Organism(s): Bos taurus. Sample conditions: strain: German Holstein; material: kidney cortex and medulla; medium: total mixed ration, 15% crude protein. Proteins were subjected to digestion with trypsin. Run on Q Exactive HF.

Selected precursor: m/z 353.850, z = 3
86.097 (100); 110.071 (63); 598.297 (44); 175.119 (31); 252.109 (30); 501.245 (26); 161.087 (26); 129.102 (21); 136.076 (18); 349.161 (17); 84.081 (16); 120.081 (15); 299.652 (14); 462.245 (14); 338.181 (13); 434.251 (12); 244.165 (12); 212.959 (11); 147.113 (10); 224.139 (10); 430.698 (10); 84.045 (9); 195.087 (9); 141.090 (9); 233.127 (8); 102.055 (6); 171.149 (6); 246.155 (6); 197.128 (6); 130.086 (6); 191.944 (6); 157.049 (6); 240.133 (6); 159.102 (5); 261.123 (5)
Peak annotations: y1 +R (175.119), y2 +Y (338.181), y3 +Y (501.245), y4 +P (598.297), y4^2 (299.652), b2 +HG (195.087), b3 +G (252.109), b4 +P (349.161), b5 +L (462.245), a5 (434.251), internal-PY-CO (233.127), internal-PY (261.123), L/I immonium (86.097), H immonium (110.071), Y immonium (136.076)
Likeliest peptide: HGGPLPYYR, probability 0.99
Modified residues: none
Chemical formula: C50H70N14O12
Calculated mass: 1058.5298 Da
Intensity explained: 67%
Cleavages seen: 7 of 8
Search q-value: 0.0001